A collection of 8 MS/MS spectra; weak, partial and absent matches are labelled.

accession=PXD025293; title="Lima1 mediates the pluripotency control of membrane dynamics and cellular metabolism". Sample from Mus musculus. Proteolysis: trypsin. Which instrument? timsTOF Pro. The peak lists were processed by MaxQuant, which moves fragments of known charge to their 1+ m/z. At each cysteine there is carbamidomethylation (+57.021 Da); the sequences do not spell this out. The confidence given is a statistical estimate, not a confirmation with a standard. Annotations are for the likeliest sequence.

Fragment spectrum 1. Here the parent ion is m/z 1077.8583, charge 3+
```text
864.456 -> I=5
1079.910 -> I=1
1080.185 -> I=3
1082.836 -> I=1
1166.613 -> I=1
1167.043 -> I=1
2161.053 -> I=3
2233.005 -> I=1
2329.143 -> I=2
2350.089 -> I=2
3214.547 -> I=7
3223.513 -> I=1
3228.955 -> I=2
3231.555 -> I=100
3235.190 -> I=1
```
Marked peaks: nothing assigned
Shortlist: unknown
Measured neutral mass: 3230.553 Da

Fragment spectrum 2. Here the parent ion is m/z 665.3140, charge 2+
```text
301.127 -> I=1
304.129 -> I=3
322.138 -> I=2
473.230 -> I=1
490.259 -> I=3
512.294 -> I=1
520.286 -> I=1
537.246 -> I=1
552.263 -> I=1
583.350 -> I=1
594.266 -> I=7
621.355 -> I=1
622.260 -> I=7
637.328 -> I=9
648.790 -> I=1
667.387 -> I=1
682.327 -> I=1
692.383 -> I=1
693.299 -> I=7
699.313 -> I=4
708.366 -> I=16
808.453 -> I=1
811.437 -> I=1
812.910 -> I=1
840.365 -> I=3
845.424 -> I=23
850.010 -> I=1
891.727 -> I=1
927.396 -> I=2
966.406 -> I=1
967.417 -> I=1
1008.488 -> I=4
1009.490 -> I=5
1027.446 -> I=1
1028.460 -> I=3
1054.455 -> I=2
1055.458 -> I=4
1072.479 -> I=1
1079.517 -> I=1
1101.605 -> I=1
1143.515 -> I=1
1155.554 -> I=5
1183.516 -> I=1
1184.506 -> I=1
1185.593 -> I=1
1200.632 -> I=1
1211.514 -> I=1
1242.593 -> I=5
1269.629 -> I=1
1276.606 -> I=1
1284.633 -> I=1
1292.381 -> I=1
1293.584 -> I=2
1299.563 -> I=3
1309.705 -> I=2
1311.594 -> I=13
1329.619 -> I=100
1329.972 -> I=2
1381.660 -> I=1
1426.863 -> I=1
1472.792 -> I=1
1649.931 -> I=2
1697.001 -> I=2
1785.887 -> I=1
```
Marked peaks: y5 490.26 | y6 +F 637.33 | y7 +A 708.37 | y8 +H 845.42 | y9 +Y 1008.49 | y10 +F 1155.55 | y11 +S 1242.59 | b3 +SSF 322.14 | b5 +YH 622.26 | b6 +A 693.30 | b7 +F 840.37 | b8 +S 927.40 | b10 +GA 1055.46 | b11 +Q 1183.52 | y5-NH3 473.23 | b3-H2O 304.13 | b9-H2O 966.41 | a5 594.27 | p 1329.62 | b9-H2O 13C 967.42 | y9 13C 1009.49
Shortlist:
- SSFYHAFSGAQK (secure, 99%)
Bond coverage: 10 of 11 | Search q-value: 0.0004 | Measured neutral mass: 1328.613 Da | Peptide ends: one end was not made by the enzyme | Stretches of unproven order: G9-A10

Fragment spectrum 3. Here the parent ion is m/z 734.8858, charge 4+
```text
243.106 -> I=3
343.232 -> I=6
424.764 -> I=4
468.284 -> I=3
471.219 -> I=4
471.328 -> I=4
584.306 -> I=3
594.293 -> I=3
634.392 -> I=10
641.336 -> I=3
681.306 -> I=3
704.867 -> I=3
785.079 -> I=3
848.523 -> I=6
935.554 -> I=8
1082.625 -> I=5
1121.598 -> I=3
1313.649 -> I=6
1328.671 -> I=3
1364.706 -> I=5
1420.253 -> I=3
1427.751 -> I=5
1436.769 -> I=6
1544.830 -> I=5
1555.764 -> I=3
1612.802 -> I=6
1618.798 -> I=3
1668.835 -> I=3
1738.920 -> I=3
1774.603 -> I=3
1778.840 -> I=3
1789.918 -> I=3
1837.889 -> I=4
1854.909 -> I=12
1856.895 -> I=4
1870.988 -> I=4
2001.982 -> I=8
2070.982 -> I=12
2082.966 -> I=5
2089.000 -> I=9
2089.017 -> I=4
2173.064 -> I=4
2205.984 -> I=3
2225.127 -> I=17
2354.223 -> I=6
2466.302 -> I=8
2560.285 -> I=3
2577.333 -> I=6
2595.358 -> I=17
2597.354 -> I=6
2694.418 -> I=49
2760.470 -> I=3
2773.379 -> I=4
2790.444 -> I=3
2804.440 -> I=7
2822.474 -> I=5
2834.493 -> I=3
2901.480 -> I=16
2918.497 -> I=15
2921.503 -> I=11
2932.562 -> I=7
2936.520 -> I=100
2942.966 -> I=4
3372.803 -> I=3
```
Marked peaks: y3 +PVK 343.23 | y4 +K 471.33 | y5 +Y 634.39 | y7 +IT 848.52 | y7++ 424.76 | y8 +S 935.55 | y8++ 468.28 | y9 +F 1082.63 | y13 1544.83 | y15 +GH 1738.92 | y19 2225.13 | y20+++ +K 785.08 | y21 +I 2466.30 | y22 +E 2595.36 | y23 +V 2694.42 | y24 +Q 2822.47 | b2 +NQ 243.11 | b4 +VE 471.22 | b5 +I 584.31 | b13 1555.76 | b14 +L 1668.84 | b16 +GE 1854.91 | b17 +F 2001.98 | b18 +S 2089.00 | b24 2790.44 | y22-H2O 2577.33 | y24-H2O 2804.44 | b16-NH3 1837.89 | b18-H2O 2070.98 | b24-NH3 2773.38 | p 2936.52 | int(PEM[Oxidation]IGH) 681.31
Shortlist:
- NQVEIKPEM[Oxidation]IGHYLGEFSITYKPVK (secure, 98%)
Bond coverage: 17 of 24 | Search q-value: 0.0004 | Measured neutral mass: 2935.514 Da | Peptide ends: one end was not made by the enzyme | Stretches of unproven order: P7-I10, G11-H12, G15-E16, I19-T20, P23-V24

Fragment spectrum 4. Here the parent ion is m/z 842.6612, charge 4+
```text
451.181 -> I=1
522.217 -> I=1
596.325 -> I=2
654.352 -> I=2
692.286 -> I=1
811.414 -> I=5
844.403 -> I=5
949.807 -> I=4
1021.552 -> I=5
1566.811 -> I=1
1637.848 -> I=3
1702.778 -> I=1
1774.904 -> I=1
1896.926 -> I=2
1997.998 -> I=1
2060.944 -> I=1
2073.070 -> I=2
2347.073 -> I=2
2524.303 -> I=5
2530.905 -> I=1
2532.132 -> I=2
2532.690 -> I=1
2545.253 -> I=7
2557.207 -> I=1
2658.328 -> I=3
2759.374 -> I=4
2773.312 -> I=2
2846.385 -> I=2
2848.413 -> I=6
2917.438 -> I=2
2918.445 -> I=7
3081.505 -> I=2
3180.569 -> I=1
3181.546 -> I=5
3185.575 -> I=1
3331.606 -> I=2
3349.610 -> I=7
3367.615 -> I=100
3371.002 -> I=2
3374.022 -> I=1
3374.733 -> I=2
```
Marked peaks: y6 596.33 | y8 +SQ 811.41 | y10 +PI 1021.55 | y15 1566.81 | y16 +A 1637.85 | y17 +H 1774.90 | y20 +INA 2073.07 | y24 2545.25 | y25 +I 2658.33 | y26 +T 2759.37 | y27 +S 2846.39 | y28 +A 2917.44 | y30 +TY 3181.55 | b4 451.18 | b5 +A 522.22 | b22 2347.07 | b24 +PI 2557.21 | b7-H2O 692.29 | p 3367.62 | y28 13C 2918.45
Shortlist:
- ADTYASTIGHYDINAHACVTGKPISQGGIHGR (probable, 90%)
Bond coverage: 13 of 31 | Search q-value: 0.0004 | Measured neutral mass: 3366.616 Da | Peptide ends: one end was not made by the enzyme | Stretches of unproven order: A1-D2, T3-Y4, G9-D12, I13-A15, C18-K22, P23-I24, S25-Q26, G27-R32

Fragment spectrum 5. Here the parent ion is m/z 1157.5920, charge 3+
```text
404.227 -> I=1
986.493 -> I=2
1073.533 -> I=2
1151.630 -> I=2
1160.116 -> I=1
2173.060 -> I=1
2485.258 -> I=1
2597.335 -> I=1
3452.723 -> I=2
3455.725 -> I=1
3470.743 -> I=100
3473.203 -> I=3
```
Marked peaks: y3 +WAK 404.23 | y10 1151.63 | y23 2485.26 | b10 986.49 | b11 +S 1073.53 | b22 2173.06 | p 3470.74
Shortlist:
- PSGIGCSTILSPEGSAQFAAQIFGLNNHLVWAK (uncertain, 60%)
Measured neutral mass: 3469.754 Da

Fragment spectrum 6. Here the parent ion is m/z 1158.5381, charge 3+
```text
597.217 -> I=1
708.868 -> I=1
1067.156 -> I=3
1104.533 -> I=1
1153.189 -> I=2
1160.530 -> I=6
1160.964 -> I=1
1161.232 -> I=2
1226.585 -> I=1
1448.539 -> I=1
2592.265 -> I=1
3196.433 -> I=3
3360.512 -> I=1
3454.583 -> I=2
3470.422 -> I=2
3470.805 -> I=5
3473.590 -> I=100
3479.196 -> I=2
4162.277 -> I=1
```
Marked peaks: y31 3360.51 | b4 597.22 | p 3473.59
Shortlist:
- IYCCGAGTAADTDM[Oxidation]TTQLISSNLELHSLTTGR (uncertain, 60%)
Measured neutral mass: 3472.592 Da

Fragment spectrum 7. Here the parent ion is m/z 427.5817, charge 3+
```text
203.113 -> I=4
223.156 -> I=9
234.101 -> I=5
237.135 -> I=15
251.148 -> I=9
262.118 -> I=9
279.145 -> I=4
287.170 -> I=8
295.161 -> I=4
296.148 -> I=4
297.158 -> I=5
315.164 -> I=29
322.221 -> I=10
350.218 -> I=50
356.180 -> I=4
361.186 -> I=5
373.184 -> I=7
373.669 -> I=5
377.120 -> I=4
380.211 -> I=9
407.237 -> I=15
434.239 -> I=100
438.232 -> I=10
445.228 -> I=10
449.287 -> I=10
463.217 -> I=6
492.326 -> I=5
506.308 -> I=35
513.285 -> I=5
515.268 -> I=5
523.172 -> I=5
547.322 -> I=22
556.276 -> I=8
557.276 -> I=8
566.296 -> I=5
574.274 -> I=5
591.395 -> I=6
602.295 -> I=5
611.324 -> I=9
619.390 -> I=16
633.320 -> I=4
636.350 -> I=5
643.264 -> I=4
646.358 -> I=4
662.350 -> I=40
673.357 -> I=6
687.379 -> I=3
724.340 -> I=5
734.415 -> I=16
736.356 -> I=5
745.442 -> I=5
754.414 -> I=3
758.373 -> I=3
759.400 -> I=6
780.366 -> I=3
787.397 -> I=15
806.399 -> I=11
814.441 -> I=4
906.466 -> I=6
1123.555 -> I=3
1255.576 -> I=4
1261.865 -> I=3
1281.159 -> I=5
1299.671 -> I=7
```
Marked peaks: y3 +T[Dehydrated]GK 287.17 | y4 +F 434.24 | y5 +I 547.32 | y6 +D 662.35 | b2 +VH 237.14 | b3 +L 350.22 | b4 +V 449.29 | b5 +G 506.31 | b6 +I 619.39 | b7 +D 734.42 | y8-H2O 814.44 | a3 322.22 | a6 591.40 | int(HL-CO) 223.16 | int(HL) 251.15 | int(HLVG) 407.24
Shortlist:
- VHLVGIDIFT[Dehydrated]GK (probable, 85%)
Bond coverage: 8 of 11 | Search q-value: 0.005 | Measured neutral mass: 1279.723 Da | Stretches of unproven order: V1-H2, T10-K12

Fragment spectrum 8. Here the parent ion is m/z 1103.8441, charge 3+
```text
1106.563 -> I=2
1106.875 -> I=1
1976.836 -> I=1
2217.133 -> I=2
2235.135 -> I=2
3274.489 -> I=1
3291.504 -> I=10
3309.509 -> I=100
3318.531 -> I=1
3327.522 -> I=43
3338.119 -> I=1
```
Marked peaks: y23 2217.13 | b17 1976.84 | p 3309.51
Shortlist:
- EAESCDCLQGFQLTHSLGGGT[Dehydrated]GSGM[Oxidation]GTLLISK (outside chance, 5%)
- EAESCDCLQGFQLTHSLGGGTGSGM[Oxidation]GT[Dehydrated]LLISK (outside chance, 5%)
- EAESCDCLQGFQLTHSLGGGTGS[Dehydrated]GM[Oxidation]GTLLISK (outside chance, 5%)
- EAESCDCLQGFQLTHSLGGGTGSGM[Oxidation]GTLLIS[Dehydrated]K (outside chance, 5%)
Measured neutral mass: 3308.510 Da